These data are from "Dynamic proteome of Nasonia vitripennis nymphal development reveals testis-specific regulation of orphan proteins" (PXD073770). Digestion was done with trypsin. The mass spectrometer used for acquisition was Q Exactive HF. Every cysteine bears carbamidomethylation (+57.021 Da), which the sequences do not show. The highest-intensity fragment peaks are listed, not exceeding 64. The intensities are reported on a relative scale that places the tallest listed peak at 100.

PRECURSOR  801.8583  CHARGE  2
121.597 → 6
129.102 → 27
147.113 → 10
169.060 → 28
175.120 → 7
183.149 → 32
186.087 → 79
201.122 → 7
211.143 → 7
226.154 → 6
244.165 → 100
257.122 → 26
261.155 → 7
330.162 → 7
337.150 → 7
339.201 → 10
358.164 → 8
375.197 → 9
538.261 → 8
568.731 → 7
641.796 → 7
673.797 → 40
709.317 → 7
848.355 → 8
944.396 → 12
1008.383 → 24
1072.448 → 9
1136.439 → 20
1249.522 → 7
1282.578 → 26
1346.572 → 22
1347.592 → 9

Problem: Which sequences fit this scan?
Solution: GQAPIQCM[Oxidation]YYNNK - 99%

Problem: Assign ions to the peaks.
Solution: 129.102 = y1-H2O; 147.113 = y1; 169.060 = b2-NH3; 183.149 = int PI-CO; 186.087 = b2; 211.143 = int PI; 257.122 = b3; 261.155 = y2; 337.150 = b4-NH3; 339.201 = int PIQ; 375.197 = y3; 538.261 = y4; 568.731 = y8 2+; 641.796 = y10-CH4SO 2+; 673.797 = y10 2+; 709.317 = y11 2+; 848.355 = y6; 944.396 = y7-CH4SO; 1008.383 = y7; 1072.448 = y8-CH4SO; 1136.439 = y8; 1249.522 = y9; 1282.578 = y10-CH4SO; 1346.572 = y10

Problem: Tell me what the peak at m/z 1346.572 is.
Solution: At m/z 1346.572 the ion is y10, which denotes the last 10 residues (PIQCMYYNNK), charge 1+.

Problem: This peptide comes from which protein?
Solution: Glycine N-methyltransferase (A0A7M7G6U1), residues 201 to 213; the same sequence is also encoded elsewhere (other genes: 1).

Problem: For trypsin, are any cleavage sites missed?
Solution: Missed cleavages: none.